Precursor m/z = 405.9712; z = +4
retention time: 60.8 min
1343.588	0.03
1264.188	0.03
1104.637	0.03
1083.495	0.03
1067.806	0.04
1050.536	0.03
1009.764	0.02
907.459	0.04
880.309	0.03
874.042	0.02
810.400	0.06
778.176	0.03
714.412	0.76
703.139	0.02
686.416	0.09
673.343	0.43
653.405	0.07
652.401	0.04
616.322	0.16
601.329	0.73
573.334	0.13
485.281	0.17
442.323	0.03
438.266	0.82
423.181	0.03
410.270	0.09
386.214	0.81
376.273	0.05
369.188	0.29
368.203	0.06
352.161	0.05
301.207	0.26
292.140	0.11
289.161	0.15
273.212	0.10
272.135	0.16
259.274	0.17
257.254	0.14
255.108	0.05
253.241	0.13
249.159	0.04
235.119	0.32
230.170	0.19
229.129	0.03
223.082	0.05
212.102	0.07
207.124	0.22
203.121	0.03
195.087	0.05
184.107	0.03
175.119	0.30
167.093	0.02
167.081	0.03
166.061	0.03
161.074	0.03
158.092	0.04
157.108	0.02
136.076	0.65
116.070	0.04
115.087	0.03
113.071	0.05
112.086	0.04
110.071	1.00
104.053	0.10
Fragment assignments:
175.119	y1
289.161	y2
386.214	y3
485.281	y4
616.322	y5
673.343	y6
810.400	y7
907.459	y8
301.207	b1
438.266	b2
601.329	b3
714.412	b4
157.108	y1-18
158.092	y1-17
272.135	y2-17
368.203	y3-18
369.188	y3-17
273.212	a1
410.270	a2
573.334	a3
686.416	a4
167.093	internal HG-28
184.107	internal PN-28
195.087	internal HG
207.124	internal PH-28
212.102	internal PN
235.119	internal PH
292.140	internal PHG
423.181	internal PHGM
104.053	Imm-M
110.071	Imm-H
112.086	Imm-R-17
136.076	Imm-Y
230.170	tag ion
Possible identities:
1. (+229.16)-AHYIPHGMVPNR	secure, 99%
PTMs: a TMT 6/10/11-plex tag on the N-terminus; Elemental formula: C70[13C]4H114N21[15N]O17S; Calculated mass: 1619.8558 Da; Mass error: -0.0 ppm; Matched intensity: 86%; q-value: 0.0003; Protein match: Uncharacterized protein (MGAL_10B021404, A0A8B6H4Z9); Location: 372-383; Taxon: Mytilus galloprovincialis; Observed mass: 1619.856 Da; Stretches of unproven order: none

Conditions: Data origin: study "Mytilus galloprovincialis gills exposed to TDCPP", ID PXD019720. Species sampled: Mytilus galloprovincialis. Conditions of this sample: run type: fraction series; material: gills; mixed conditions: control, solvent control (acetone) and TDCPP 10 µg/L at 7 and 28 days; extract: high pH reversed-phase peptide fraction; fraction: fraction 6. The proteins were cleaved with trypsin. Instrument for these spectra: LTQ Orbitrap Elite.